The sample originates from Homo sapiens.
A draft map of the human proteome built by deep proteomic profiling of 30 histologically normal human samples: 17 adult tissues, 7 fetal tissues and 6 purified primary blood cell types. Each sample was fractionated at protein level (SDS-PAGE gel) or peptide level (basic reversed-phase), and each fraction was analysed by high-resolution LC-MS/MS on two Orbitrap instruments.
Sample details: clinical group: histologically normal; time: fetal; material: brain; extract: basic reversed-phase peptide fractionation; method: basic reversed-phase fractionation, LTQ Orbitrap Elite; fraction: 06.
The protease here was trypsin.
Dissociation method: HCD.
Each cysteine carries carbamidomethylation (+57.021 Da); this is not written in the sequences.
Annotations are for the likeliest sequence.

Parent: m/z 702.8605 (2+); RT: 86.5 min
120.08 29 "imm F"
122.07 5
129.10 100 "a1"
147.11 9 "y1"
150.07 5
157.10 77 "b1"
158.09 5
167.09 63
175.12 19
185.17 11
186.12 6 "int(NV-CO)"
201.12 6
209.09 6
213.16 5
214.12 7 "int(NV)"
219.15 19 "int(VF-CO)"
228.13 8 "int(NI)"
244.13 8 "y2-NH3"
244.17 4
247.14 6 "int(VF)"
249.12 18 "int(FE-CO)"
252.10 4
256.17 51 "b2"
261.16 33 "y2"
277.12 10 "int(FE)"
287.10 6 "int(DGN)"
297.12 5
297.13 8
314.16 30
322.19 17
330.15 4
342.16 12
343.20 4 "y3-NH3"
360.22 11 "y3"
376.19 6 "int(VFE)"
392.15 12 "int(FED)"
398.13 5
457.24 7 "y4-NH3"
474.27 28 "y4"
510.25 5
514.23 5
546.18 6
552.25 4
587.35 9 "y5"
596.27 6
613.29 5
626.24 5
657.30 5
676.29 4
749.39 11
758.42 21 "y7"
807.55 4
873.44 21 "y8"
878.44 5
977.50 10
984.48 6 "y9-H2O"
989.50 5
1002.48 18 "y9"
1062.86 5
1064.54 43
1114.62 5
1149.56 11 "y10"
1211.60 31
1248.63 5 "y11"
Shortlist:
  [Carbamyl]-IVFEDGNINVNK | 99%
Mods: carbamylation on the N-terminus
Monoisotopic mass: 1403.7045 Da
Backbone bonds with an ion: 10 of 11
Organism: Homo sapiens
Precursor neutral mass: 1403.706 Da
Order taken from the database: G6-N7